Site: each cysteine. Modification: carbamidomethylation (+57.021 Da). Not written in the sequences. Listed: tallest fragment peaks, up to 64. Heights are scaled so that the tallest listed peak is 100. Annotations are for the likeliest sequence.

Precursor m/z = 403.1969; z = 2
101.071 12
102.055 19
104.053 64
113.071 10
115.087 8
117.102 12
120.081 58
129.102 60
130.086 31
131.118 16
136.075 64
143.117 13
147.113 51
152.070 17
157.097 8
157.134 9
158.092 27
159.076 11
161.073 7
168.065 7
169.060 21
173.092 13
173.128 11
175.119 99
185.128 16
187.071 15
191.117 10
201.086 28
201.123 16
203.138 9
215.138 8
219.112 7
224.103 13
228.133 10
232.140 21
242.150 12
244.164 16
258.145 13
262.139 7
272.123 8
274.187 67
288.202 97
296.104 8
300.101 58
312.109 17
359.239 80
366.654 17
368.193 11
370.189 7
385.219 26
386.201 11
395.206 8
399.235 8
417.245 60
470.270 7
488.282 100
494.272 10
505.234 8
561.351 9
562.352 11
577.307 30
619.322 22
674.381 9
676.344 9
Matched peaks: 102.06 = a1; 104.05 = Imm-M; 158.09 = y1-NH3; 159.08 = a2; 169.06 = b2-H2O; 173.09 = internal AE-CO; 175.12 = y1; 187.07 = b2; 201.09 = internal AE; 288.20 = y2; 300.10 = b3-H2O; 399.24 = y3-H2O; 417.25 = y3; 470.27 = y4-H2O; 488.28 = y4; 619.32 = y5; 676.34 = y6
Putative peptide: EGMAELR (99%)
PTMs: none
Formula: C32H56N10O12S
Calculated mass: 804.3800 Da
Share of listed intensity explained: 43%
Neutral mass: 804.379 Da

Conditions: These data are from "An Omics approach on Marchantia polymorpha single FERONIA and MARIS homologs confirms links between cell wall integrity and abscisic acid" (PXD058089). Sample source (organism): Marchantia polymorpha. Recorded for this sample: run type: fraction series; material: thallus with rhizoids; pooled conditions: Tak-1, Tak-2, Mpfer-1, Mpmri-1; extract: strong cation exchange fractionation; fraction: SCX fraction 6. enzyme=trypsin. Acquisition: HCD on Q Exactive Plus.